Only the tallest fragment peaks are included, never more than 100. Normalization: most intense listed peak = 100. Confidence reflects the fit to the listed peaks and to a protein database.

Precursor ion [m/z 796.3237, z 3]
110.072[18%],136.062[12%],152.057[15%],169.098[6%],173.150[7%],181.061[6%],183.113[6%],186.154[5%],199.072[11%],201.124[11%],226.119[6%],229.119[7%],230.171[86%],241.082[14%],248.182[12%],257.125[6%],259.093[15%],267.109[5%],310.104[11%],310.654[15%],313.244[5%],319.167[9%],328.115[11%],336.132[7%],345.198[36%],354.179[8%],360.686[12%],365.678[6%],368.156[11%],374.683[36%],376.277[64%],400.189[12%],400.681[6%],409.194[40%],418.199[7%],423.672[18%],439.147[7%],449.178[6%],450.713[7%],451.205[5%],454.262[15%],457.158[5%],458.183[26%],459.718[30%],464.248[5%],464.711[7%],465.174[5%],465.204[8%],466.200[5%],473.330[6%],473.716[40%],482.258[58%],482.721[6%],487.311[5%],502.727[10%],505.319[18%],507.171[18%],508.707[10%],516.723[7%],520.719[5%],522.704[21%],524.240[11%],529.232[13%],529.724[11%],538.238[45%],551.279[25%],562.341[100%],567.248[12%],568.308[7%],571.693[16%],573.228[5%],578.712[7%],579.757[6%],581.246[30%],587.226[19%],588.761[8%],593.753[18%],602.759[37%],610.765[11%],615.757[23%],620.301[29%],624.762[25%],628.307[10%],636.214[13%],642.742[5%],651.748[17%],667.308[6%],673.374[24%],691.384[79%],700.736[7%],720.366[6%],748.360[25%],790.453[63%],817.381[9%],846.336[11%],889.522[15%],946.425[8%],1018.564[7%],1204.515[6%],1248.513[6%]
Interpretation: (+229.16)-DHS(+79.97)S(+79.97)QS(+79.97)EEEVVEGEK(+229.16) 0.99
Elemental formula: C83[13C]8H148N21[15N]2O45P3; Mass error: +3.0 ppm
Peak identities:
y1	376.277
y2	505.319
y3	562.341
y4	691.384
y5	790.453
y6	889.522
y7	1018.564
b1	345.198
b2	482.258
y2-H2O	487.311
y4-H2O	673.374
b2-H2O	464.248
b3-H3PO4	551.279
b5-H3PO4	846.336
b5-H3PO4^2	423.672
b6-H3PO4^2	507.171
b7-H3PO4^2	571.693
b8-H3PO4^2	636.214
b9-H3PO4^2	700.736
a2	454.262
H immonium	110.072
cleaved tag	230.171

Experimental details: Organism(s): Mus musculus. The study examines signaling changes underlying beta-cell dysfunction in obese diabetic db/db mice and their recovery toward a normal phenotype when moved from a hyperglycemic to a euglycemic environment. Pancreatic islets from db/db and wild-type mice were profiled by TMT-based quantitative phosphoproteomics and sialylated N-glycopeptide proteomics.